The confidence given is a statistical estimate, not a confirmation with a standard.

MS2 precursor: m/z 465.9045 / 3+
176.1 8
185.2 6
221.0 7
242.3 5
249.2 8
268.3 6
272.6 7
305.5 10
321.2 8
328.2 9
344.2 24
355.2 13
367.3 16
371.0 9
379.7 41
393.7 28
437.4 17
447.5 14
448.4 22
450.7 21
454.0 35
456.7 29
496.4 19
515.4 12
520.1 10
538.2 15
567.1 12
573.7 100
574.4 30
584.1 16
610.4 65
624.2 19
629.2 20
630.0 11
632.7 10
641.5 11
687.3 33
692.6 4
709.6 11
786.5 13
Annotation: 610.4 (y5), 687.3 (b6), 393.7 (b7++), 344.2 (b6++), 450.7 (b8++), 496.4 (y4), 367.3 (y3), 786.5 (b7), 355.2 (y6++), 515.4 (b9++), 709.6 (y6), 321.2 (b3-NH3), 268.3 (y2), 692.6 (y6-NH3)
ID: AEHSFDVNEVIK[Label:13C(6)15N(2)]
Est. probability: 85%
Chemical formula: C55[13C]6H94N14[15N]2O21; Theoretical neutral mass: 1394.6921 Da; Precursor mass error: -0.3 ppm; Bonds covered: 5 of 11; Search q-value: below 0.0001; Protein: Probable cysteine desulfurase (csd, P63518); Residues: 2-13; Species: Staphylococcus aureus; Observed mass: 1394.692 Da; Residues whose order the peaks leave open: A1-D6, I11-K12

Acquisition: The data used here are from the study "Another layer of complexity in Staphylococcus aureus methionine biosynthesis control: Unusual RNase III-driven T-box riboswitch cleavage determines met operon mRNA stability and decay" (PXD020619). The origin of the sample is Staphylococcus aureus subsp. aureus str. Newman. Sample conditions: strain: Newman; material: cells; medium: chemically defined medium without methionine; treatment: methionine addition after methionine deprivation; dose: 10 mM methionine. Proteolytic enzyme: trypsin. Fragments were measured at unit resolution, so match them within 0.5 m/z.